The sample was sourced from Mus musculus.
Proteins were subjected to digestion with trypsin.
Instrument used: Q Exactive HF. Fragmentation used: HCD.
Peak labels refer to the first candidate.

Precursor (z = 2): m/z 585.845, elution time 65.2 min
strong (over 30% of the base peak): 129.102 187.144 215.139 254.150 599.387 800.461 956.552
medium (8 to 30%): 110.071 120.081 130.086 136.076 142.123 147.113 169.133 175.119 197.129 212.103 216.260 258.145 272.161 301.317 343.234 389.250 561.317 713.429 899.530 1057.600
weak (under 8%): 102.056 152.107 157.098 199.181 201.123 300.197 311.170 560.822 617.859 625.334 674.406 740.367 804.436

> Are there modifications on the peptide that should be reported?
No modifications to list.

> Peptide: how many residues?
Residue count: 11.

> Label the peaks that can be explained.
175.119 y1 +R, 389.250 y3 +TI, 599.387 y5 +PI, 300.197 y5++, 713.429 y6 +N, 800.461 y7 +S, 899.530 y8 +V, 956.552 y9 +G, 1057.600 y10 +T, 215.139 b2 +LT, 272.161 b3 +G, 197.129 b2-H2O, 254.150 b3-H2O, 187.144 a2, 129.102 internal GV-CO, 157.098 internal GV, 212.103 internal NP, 258.145 internal TGV

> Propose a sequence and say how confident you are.
LTGVSNPITIR
Assignment confidence: 99%